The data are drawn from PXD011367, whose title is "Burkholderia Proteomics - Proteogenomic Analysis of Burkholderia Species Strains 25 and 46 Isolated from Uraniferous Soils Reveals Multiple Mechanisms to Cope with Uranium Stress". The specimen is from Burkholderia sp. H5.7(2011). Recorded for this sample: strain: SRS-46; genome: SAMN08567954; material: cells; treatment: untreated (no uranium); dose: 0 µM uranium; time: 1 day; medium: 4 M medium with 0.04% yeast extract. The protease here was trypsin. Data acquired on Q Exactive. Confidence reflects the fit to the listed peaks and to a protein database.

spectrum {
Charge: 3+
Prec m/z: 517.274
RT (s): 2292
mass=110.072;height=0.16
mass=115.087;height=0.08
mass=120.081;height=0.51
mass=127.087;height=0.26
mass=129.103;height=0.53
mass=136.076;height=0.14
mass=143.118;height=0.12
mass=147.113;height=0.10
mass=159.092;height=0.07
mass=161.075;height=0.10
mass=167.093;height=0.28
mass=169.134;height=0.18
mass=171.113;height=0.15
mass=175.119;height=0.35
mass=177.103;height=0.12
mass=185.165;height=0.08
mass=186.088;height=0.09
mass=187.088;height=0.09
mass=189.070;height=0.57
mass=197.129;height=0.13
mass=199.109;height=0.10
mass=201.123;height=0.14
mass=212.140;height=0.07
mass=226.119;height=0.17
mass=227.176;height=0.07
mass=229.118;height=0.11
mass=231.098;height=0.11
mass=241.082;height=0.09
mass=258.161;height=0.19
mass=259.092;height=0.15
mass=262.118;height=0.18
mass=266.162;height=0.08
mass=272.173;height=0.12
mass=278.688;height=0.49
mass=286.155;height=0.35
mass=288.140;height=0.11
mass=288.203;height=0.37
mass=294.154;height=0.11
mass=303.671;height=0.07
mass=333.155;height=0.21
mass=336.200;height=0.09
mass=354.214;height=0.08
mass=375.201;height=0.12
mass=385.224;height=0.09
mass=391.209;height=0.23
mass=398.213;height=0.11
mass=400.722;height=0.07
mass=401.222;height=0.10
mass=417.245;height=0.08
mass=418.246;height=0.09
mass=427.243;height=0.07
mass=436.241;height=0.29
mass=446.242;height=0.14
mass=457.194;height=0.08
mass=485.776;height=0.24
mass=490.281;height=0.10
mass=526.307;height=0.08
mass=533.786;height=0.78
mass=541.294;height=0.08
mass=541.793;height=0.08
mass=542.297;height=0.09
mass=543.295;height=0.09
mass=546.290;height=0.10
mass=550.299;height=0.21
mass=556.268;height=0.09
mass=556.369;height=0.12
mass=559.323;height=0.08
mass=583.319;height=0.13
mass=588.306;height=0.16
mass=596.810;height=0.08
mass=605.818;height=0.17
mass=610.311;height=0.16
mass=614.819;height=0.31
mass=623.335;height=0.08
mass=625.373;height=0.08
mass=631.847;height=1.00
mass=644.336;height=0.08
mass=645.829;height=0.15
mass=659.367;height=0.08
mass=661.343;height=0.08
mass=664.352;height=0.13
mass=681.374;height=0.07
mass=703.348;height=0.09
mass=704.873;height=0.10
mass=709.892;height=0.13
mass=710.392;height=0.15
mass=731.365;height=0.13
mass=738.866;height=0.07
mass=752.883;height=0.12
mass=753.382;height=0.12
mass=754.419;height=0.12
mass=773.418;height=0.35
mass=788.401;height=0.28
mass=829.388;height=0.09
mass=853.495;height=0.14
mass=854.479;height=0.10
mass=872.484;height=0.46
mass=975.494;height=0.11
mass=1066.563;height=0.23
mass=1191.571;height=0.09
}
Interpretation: MGVPVH(+57.02)VNIEEIR [probable]
Molecular formula: C67H112N20O20S
Calculated mass: 1548.8082 Da
Bonds covered: 12 of 12
Interpreted peaks: 175.119 y1; 288.203 y2; 417.245 y3; 546.290 y4; 659.367 y5; 773.418 y6; 872.484 y7; 1066.563 y8; 533.786 y8++; 583.319 y9++; 631.847 y10++; 681.374 y11++; 709.892 y12++; 189.070 b2; 288.140 b3; 854.479 y7-H2O; 623.335 y10-NH3++; 161.075 a2; 391.209 int(PVH(+57.02)); 490.281 int(VPVH(+57.02)); 110.072 immonium H; 710.392 y12++ isotope